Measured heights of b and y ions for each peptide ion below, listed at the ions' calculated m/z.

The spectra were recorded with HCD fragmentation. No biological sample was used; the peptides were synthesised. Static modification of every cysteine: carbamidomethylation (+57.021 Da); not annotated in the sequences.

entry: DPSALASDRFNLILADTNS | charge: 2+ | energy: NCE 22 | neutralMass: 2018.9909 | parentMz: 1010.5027
#1 220.093;250 <y2>
#2 300.119;30 <b3>
#3 321.140;290 <y3>
#4 371.156;100 <b4>
#5 436.167;390 <y4>
#6 484.240;220 <b5>
#7 507.205;560 <y5>
#8 555.277;250 <b6>
#9 587.778;60 <b11^2+>
#10 620.289;1000 <y6>
#11 642.309;50 <b7>
#12 644.320;420 <b12^2+>
#13 700.862;490 <b13^2+>
#14 733.373;310 <y7>
#15 757.404;500 <b14^2+>
#16 792.923;380 <b15^2+>
#17 846.457;70 <y8>
#18 850.436;320 <b16^2+>
#19 900.960;710 <b17^2+>
#20 904.463;20 <y17^2+>
#21 913.437;110 <b9>
#22 957.981;190 <b18^2+>
#23 960.500;60 <y9>
#24 1060.506;90 <b10>
#25 1174.549;140 <b11>
#26 1287.633;350 <b12>
#27 1400.717;630 <b13>
#28 1465.728;30 <y13>
#29 1513.801;180 <b14>
#30 1584.838;40 <b15>

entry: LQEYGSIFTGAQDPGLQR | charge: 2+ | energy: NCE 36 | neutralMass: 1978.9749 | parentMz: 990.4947
#1 175.119;60 <y1>
#2 242.150;160 <b2>
#3 303.178;20 <y2>
#4 371.193;70 <b3>
#5 570.336;1000 <y5>
#6 685.363;10 <y6>
#7 813.421;10 <y7>
#8 884.458;10 <y8>
#9 941.480;60 <y9>
#10 1042.528;70 <y10>
#11 1189.596;100 <y11>
#12 1302.680;20 <y12>
#13 1389.712;10 <y13>
#14 1446.734;40 <y14>
#15 1609.797;20 <y15>

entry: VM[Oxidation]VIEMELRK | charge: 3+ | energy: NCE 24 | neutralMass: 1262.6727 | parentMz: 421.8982
#1 147.113;30 <y1>
#2 208.653;50 <y3^2+>
#3 247.111;280 <b2>
#4 303.214;30 <y2>
#5 338.694;130 <y5^2+>
#6 346.180;90 <b3>
#7 403.215;90 <y6^2+>
#8 416.298;160 <y3>
#9 459.264;50 <b4>
#10 459.758;260 <y7^2+>
#11 509.292;1000 <y8^2+>
#12 545.341;220 <y4>
#13 582.809;870 <y9^2+>
#14 588.306;110 <b5>
#15 676.381;200 <y5>
#16 719.347;20 <b6>
#17 805.424;330 <y6>
#18 918.508;130 <y7>

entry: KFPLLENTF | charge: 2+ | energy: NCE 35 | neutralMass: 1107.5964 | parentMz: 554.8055
#1 166.086;1000 <y1>
#2 267.134;337 <y2>
#3 276.171;301 <b2>
#4 373.223;24 <b3>
#5 381.177;24 <y3>
#6 472.266;60 <b8^2+>
#7 486.307;120 <b4>
#8 599.392;157 <b5>
#9 728.434;120 <b6>
#10 833.440;48 <y7>
#11 842.477;145 <b7>
#12 943.525;72 <b8>

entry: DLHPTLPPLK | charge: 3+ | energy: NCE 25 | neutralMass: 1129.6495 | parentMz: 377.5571
#1 147.113;180 <y1>
#2 227.655;690 <y4^2+>
#3 260.197;160 <y2>
#4 357.250;590 <y3>
#5 366.177;460 <b3>
#6 383.247;80 <y7^2+>
#7 451.777;80 <y8^2+>
#8 454.302;1000 <y4>
#9 564.278;490 <b5>
#10 677.362;220 <b6>
#11 765.487;80 <y7>

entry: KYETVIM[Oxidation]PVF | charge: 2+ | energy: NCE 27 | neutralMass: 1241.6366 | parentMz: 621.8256
#1 166.086;120 <y1>
#2 265.155;30 <y2>
#3 292.166;10 <b2>
#4 362.207;330 <y3>
#5 367.708;70 <b6^2+>
#6 421.208;40 <b3>
#7 441.225;520 <b7^2+>
#8 489.752;60 <b8^2+>
#9 509.243;90 <y4>
#10 522.256;30 <b4>
#11 539.286;50 <b9^2+>
#12 621.324;190 <b5>
#13 622.327;60 <y5>
#14 734.408;320 <b6>
#15 881.444;1000 <b7>
#16 1077.565;80 <b9>

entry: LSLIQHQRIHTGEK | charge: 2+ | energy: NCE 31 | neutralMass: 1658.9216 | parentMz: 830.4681
#1 147.113;100 <y1>
#2 201.123;100 <b2>
#3 314.207;300 <b3>
#4 333.177;260 <y3>
#5 427.292;140 <b4>
#6 434.225;550 <y4>
#7 553.297;230 <y9^2+>
#8 571.283;300 <y5>
#9 613.859;240 <b10^2+>
#10 617.326;400 <y10^2+>
#11 664.383;240 <b11^2+>
#12 673.868;290 <y11^2+>
#13 684.367;170 <y6>
#14 692.409;160 <b6>
#15 692.894;190 <b12^2+>
#16 730.410;260 <y12^2+>
#17 757.415;1000 <b13^2+>
#18 773.926;280 <y13^2+>
#19 820.468;90 <b7>
#20 840.469;250 <y7>
#21 968.527;330 <y8>
#22 976.569;240 <b8>
#23 1089.653;250 <b9>
#24 1105.586;500 <y9>
#25 1226.712;320 <b10>
#26 1233.645;520 <y10>
#27 1346.729;130 <y11>

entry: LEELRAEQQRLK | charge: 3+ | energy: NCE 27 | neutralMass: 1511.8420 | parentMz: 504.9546
#1 243.134;154 <b2>
#2 372.177;13 <b3>
#3 514.802;26 <y8^2+>
#4 544.357;13 <y4>
#5 571.344;141 <y9^2+>
#6 635.865;1000 <y10^2+>
#7 672.415;26 <y5>
#8 683.875;26 <b11^2+>
#9 700.386;833 <y11^2+>

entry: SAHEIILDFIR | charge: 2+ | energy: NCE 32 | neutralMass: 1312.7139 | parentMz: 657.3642
#1 159.076;20 <b2>
#2 175.119;200 <y1>
#3 288.203;40 <y2>
#4 296.135;670 <b3>
#5 425.178;720 <b4>
#6 435.271;480 <y3>
#7 538.262;280 <b5>
#8 550.298;170 <y4>
#9 578.330;1000 <y9^2+>
#10 613.848;50 <y10^2+>
#11 651.346;110 <b6>
#12 663.382;360 <y5>
#13 764.430;30 <b7>
#14 776.466;730 <y6>
#15 879.457;50 <b8>
#16 889.551;960 <y7>
#17 1018.593;920 <y8>
#18 1026.526;20 <b9>
#19 1155.652;60 <y9>

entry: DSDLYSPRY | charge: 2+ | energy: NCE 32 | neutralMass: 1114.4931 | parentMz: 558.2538
#1 182.081;70 <y1>
#2 203.066;110 <b2>
#3 318.093;450 <b3>
#4 338.182;10 <y2>
#5 431.177;60 <b4>
#6 435.235;160 <y3>
#7 522.267;690 <y4>
#8 685.330;1000 <y5>
#9 798.414;260 <y6>
#10 913.441;210 <y7>

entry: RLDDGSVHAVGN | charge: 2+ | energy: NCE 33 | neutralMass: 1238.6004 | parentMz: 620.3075
#1 133.061;20 <y1>
#2 190.082;50 <y2>
#3 289.151;20 <y3>
#4 360.188;20 <y4>
#5 385.219;30 <b3>
#6 440.717;1000 <b8^2+>
#7 476.236;830 <b9^2+>
#8 497.247;40 <y5>
#9 500.246;70 <b4>
#10 525.770;180 <b10^2+>
#11 554.281;80 <b11^2+>
#12 644.300;30 <b6>
#13 743.368;220 <b7>
#14 880.427;50 <b8>
#15 951.464;20 <b9>

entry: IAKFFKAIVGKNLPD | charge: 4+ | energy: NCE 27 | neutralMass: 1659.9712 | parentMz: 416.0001
#1 134.045;300 <y1>
#2 185.128;270 <b2>
#3 231.098;1000 <y2>
#4 313.223;70 <b3>
#5 344.182;20 <y3>
#6 368.231;110 <b6^2+>
#7 401.925;20 <b11^3+>
#8 403.750;160 <b7^2+>
#9 439.940;110 <b12^3+>
#10 460.292;290 <b4>
#11 477.634;320 <b13^3+>
#12 492.957;20 <y13^3+>
#13 509.826;80 <b9^2+>
#14 509.985;20 <b14^3+>
#15 516.636;40 <y14^3+>
#16 538.337;30 <b10^2+>
#17 586.320;30 <y5>
#18 602.384;280 <b11^2+>
#19 607.360;150 <b5>
#20 643.341;210 <y6>
#21 659.406;390 <b12^2+>
#22 674.885;40 <y12^2+>
#23 735.455;150 <b6>
#24 742.409;40 <y7>
#25 806.492;140 <b7>
#26 919.576;40 <b8>
#27 1018.645;30 <b9>